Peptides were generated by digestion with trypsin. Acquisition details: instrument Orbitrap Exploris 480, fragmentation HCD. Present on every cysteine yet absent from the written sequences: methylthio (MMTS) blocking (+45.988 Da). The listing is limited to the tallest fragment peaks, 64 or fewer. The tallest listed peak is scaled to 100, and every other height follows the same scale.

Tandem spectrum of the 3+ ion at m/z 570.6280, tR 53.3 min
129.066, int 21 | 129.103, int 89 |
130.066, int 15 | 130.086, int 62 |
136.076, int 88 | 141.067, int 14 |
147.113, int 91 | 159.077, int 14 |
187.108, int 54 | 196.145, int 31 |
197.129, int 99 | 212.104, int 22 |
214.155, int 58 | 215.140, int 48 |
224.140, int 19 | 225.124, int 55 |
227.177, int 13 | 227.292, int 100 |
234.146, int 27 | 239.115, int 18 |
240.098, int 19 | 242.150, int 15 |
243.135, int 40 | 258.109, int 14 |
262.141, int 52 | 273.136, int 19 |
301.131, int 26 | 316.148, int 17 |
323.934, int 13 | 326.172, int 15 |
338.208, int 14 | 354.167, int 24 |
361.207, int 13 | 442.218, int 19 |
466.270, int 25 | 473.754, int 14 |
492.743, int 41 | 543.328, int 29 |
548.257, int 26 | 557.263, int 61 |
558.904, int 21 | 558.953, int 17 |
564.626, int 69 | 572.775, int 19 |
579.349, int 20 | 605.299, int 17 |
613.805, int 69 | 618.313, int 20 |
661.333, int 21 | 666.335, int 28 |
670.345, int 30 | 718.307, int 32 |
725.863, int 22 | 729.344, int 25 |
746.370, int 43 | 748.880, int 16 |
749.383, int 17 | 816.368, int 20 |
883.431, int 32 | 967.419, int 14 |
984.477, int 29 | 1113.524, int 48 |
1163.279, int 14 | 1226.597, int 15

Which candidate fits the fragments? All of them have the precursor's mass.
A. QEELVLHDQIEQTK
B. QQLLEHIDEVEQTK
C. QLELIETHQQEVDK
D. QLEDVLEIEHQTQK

C.

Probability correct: 99%
Annotation:
- y1, 147.113
- y1-18, 129.103
- y10^2+, 613.805
- p-18^3+, 564.626
- y1-17, 130.086
- y9^2+, 557.263
- a2, 214.155
- b2-17, 225.124
- y2, 262.141
- internal LE-28, 215.140
- y9, 1113.524
- y6, 746.370
- y8^2+, 492.743
- internal LE, 243.135
- y7, 883.431
- y11^2+, 670.345
- y8, 984.477
- b11-18^2+, 666.335
- y9-18^2+, 548.257
- b4-18, 466.270
- y6-17, 729.344
- b3-17, 354.167
- y12-18^2+, 725.863
- y5, 618.313
- b5-18, 579.349
- y7^2+, 442.218
- b2-18, 224.140
- internal QE-18, 240.098
- internal TH, 239.115
- y10-17^2+, 605.299
- b2, 242.150
- y10, 1226.597
- b8-18^2+, 473.754
- internal QE, 258.109
- y3, 361.207
- internal LI, 227.177